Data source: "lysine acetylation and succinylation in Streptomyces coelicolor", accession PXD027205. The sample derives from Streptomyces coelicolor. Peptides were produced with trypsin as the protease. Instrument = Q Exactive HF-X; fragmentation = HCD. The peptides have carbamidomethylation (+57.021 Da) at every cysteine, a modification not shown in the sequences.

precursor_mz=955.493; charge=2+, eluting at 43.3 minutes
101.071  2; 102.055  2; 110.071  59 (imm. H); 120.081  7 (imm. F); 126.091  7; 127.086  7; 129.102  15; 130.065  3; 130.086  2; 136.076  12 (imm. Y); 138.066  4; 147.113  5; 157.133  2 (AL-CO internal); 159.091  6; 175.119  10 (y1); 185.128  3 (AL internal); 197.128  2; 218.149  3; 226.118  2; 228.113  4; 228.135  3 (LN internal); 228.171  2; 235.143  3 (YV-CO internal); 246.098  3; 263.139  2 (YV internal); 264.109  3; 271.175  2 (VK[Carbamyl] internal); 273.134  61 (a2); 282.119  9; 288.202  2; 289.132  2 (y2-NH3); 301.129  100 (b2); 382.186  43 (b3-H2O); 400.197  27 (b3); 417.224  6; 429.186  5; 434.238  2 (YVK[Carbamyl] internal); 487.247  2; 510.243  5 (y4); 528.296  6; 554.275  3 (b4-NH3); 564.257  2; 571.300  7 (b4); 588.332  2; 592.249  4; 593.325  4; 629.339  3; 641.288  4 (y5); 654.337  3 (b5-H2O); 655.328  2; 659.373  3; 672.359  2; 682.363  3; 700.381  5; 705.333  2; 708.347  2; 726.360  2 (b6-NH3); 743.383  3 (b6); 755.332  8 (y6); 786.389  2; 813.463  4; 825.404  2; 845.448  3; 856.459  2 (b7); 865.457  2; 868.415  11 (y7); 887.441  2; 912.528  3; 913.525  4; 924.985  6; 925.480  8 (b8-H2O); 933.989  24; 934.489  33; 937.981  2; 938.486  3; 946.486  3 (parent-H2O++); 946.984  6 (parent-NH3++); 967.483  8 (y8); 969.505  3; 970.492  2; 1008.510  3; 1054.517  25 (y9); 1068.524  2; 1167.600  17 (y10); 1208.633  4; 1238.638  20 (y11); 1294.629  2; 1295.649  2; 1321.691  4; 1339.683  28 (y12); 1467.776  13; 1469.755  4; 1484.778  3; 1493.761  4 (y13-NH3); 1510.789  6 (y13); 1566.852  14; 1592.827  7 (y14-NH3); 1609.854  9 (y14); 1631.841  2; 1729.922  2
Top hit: HYVK[Carbamyl]TALSVLNMGFMR
Probability: 90%
Chemical formula: C85H136N24O22S2; Calculated mass: 1908.9702 Da; Share of listed intensity explained: 65%; Bonds covered: 12 of 15; Protein: Uncharacterized protein (desD, Q9L069); Residues the ladder does not order: H1-Y2, G13-M15